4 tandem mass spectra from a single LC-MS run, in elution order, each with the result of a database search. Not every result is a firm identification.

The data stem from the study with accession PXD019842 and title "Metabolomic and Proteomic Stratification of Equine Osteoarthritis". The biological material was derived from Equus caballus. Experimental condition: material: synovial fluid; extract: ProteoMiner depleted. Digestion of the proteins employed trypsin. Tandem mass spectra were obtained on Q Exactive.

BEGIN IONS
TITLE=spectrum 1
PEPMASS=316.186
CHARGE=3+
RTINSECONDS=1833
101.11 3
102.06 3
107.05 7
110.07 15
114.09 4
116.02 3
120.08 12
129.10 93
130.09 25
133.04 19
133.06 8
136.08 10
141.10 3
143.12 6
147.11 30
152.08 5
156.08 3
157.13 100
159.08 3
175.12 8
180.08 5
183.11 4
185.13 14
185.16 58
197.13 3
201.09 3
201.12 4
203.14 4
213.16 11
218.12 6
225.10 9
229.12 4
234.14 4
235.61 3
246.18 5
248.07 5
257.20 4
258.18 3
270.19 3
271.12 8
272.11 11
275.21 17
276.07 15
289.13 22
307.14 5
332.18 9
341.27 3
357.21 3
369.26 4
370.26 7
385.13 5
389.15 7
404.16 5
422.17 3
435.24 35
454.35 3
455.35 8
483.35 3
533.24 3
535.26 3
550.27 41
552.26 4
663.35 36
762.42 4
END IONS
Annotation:
mz,ion
147.11,y1+
275.21,y2+
435.24,y3+
218.12,y3++
550.27,y4+
663.35,y5+
332.18,y5++
762.42,y6+
185.13,b2+
129.10,y1-H2O+
130.09,y1-NH3+
257.20,y2-H2O+
258.18,y2-NH3+
533.24,y4-NH3+
157.13,a2+
185.16,internal IV-CO
201.12,internal LD-CO
213.16,internal IV
229.12,internal LD
248.07,internal DC[+57.0215]-CO
276.07,internal DC[+57.0215]
289.13,internal C[+57.0215]K
389.15,internal LDC[+57.0215]
404.16,internal DC[+57.0215]K
101.11,Imm-K
133.04,Imm-C(cam)
Candidates:
#1 AIVLDC[+57.0215]KK: 99%
Mods: carbamidomethylation on C6; Cleavage: one end was not made by the enzyme; Order not fixed by the main ion series: A1-I2

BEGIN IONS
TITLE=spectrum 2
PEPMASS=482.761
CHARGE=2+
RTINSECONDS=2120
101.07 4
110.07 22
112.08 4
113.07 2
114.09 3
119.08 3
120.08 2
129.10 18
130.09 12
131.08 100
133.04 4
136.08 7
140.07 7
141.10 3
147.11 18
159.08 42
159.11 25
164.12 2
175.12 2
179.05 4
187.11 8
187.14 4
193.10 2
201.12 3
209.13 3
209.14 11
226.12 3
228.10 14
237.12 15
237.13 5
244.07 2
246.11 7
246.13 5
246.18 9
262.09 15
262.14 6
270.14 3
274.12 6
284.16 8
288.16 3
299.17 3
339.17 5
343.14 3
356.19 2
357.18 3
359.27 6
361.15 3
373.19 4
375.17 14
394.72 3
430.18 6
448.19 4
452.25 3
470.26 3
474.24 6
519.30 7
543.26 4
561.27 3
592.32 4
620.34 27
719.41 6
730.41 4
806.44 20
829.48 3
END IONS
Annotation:
mz,ion
147.11,y1+
246.18,y2+
359.27,y3+
519.30,y4+
620.34,y5+
719.41,y6+
806.44,y7+
159.08,b2+
246.11,b3+
129.10,y1-H2O+
130.09,y1-NH3+
394.72,y7-H2O++
228.10,b3-H2O+
131.08,a2+
159.11,internal SV-CO
187.11,internal SV
201.12,internal VT
244.07,internal TC[+57.0215]-H2O
246.13,internal C[+57.0215]L-CO
262.09,internal TC[+57.0215]
270.14,internal SVT-H2O
274.12,internal C[+57.0215]L
288.16,internal SVT
343.14,internal VTC[+57.0215]-H2O
361.15,internal VTC[+57.0215]
373.19,internal C[+57.0215]LV
375.17,internal TC[+57.0215]L
448.19,internal SVTC[+57.0215]
474.24,internal VTC[+57.0215]L
133.04,Imm-C(cam)
Candidates:
#1 SASVTC[+57.0215]LVK: 99%
Mods: carbamidomethylation on C6; Cleavage: one end was not made by the enzyme; Order not fixed by the main ion series: S1-A2

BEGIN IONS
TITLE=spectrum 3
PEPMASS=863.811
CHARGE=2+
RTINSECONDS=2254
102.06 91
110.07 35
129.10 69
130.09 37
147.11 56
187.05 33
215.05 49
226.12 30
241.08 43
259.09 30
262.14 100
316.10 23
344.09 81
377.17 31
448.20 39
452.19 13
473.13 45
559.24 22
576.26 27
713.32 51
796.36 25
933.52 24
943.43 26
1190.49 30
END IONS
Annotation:
mz,ion
147.11,y1+
262.14,y2+
377.17,y3+
448.20,y4+
576.26,y5+
713.32,y6+
215.05,b2+
344.09,b3+
473.13,b4+
129.10,y1-H2O+
130.09,y1-NH3+
559.24,y5-NH3+
796.36,y7-CH4SO+
943.43,y8-CH4SO+
1190.49,y10-CH4SO+
187.05,a2+
316.10,a3+
241.08,internal EE-H2O
259.09,internal EE
452.19,internal HQAD
102.06,Imm-E
110.07,Imm-H
Candidates:
#1 C[+39.9949]AEESC[+57.0215]FM[+15.9949]HQADDK: 75%

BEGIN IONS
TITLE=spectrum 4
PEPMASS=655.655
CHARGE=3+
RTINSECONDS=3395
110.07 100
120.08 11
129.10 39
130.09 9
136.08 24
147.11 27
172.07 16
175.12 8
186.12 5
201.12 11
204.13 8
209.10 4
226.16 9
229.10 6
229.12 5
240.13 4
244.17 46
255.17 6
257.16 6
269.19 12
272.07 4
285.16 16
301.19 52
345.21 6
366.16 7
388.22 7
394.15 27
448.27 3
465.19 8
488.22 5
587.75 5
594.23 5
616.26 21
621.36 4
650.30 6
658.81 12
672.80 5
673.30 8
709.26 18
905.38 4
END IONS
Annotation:
mz,ion
147.11,y1+
244.17,y2+
345.21,y3+
621.36,y5+
394.15,b3+
465.19,b4+
594.23,b5+
709.26,b6+
587.75,b10++
616.26,b11++
672.80,b12++
129.10,y1-H2O+
130.09,y1-NH3+
226.16,y2-H2O+
905.38,b8-H2O+
229.10,a2+
366.16,a3+
172.07,internal NG
201.12,internal DI-CO
209.10,internal HA
229.12,internal DI
285.16,internal NGI
110.07,Imm-H
136.08,Imm-Y
Candidates:
#1 C[+39.9949]IHAEDITHNGIIYTPK: 70%